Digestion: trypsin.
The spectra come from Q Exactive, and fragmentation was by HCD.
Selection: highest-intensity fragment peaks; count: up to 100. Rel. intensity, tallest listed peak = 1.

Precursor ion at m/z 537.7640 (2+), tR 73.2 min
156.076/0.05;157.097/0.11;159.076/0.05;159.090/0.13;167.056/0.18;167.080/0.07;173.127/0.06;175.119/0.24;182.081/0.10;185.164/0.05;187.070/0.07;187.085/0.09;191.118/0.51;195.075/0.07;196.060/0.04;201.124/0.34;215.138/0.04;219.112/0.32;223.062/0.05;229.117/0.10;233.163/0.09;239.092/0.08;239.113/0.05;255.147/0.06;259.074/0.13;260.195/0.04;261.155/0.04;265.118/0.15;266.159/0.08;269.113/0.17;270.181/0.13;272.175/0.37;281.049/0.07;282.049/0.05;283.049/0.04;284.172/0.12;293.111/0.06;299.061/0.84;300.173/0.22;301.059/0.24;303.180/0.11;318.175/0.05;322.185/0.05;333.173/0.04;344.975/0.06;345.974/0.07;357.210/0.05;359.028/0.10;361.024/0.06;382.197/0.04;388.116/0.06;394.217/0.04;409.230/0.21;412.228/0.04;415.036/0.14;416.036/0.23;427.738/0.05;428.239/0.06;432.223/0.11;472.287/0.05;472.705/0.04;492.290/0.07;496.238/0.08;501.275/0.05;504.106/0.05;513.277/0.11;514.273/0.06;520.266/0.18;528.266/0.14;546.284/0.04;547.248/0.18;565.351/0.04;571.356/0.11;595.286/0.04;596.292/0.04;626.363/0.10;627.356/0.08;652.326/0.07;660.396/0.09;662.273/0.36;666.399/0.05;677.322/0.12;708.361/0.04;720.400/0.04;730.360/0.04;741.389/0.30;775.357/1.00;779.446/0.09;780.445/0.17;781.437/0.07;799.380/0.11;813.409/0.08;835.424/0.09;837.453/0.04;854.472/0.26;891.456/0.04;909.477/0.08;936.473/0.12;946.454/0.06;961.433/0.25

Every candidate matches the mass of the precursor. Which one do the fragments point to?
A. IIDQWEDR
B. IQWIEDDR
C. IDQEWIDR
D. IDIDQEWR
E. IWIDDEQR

E; IWIDDEQR. How many b and y ions does each candidate match? 2 for A, 2 for B, 3 for C, 3 for D and 8 for E.

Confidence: confident
Peak assignments: 775.36 is y6; 272.18 is a2; 662.27 is y5; 961.43 is y7; 175.12 is y1; 300.17 is b2; 547.25 is y4; 265.12 is y4-H2O++; 159.09 is Imm-W; 303.18 is y2; 432.22 is y3; 472.71 is y7-NH3++